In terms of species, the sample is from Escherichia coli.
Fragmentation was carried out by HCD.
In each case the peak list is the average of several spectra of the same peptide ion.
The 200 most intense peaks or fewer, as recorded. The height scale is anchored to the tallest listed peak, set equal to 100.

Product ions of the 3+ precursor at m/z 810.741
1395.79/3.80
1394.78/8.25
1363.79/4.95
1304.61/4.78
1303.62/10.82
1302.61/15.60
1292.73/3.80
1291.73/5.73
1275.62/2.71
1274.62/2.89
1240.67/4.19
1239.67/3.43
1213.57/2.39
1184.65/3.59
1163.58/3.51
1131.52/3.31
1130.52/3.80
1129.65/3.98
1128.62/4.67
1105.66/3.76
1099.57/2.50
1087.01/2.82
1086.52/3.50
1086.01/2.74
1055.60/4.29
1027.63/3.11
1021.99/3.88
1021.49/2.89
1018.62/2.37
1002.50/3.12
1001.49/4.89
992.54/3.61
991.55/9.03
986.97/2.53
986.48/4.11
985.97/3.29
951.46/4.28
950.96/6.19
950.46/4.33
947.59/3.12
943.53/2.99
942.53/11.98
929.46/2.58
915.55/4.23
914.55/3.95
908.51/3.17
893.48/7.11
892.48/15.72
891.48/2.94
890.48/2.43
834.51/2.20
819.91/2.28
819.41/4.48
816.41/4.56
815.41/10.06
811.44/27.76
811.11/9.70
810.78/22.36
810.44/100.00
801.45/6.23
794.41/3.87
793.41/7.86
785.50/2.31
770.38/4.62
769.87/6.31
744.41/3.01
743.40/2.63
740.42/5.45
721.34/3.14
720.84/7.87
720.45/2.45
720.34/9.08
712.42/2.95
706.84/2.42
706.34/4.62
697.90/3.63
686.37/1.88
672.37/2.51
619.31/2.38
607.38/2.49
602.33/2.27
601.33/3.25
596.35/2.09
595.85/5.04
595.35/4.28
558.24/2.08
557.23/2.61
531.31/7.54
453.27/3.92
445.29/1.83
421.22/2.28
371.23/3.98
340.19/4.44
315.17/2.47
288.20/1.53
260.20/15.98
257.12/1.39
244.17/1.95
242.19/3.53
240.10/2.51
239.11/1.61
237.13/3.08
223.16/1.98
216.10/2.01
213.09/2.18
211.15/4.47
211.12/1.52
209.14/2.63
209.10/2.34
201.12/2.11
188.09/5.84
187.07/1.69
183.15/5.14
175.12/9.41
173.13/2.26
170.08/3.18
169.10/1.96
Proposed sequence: RLETWEWETAHVVFDAAELK
Reliability: high
Alternative assignments: none found
Formula: C112H164N28O33
Calculated monoisotopic mass: 2429.2016 Da
Explained intensity: 36%
Protein: 3-demethoxyubiquinol 3-hydroxylase (ubiF, P75728)
Position in protein: 82-101
Peak identities: 242.19: y2-H2O, 260.20: y2, 315.17: y6-NH3^2, 371.23: y3-H2O, 531.31: y5, 686.37: b5, 720.34: b11^2, 720.84: b11^2 isotope, 721.34: b11^2 2nd isotope, 769.87: b12^2, 770.38: b12^2 isotope, 793.41: y7, 794.41: y7 isotope, 815.41: b6, 816.41: b6 isotope, 819.41: b13^2, 819.91: b13^2 isotope, 892.48: y8, 893.48: y8 isotope, 950.46: b15^2, 950.96: b15^2 isotope, 951.46: b15^2 2nd isotope, 985.97: b16^2, 986.48: b16^2 isotope, 986.97: b16^2 2nd isotope, 991.55: y9, 992.54: y9 isotope, 1001.49: b7, 1002.50: b7 isotope, 1021.49: b17^2, 1021.99: b17^2 isotope, 1086.01: b18^2, 1086.52: b18^2 isotope, 1087.01: b18^2 2nd isotope, 1130.52: b8, 1131.52: b8 isotope, 1213.57: b9-H2O, 1274.62: a10, 1275.62: a10 isotope, 1302.61: b10, 1303.62: b10 isotope, 1304.61: b10 2nd isotope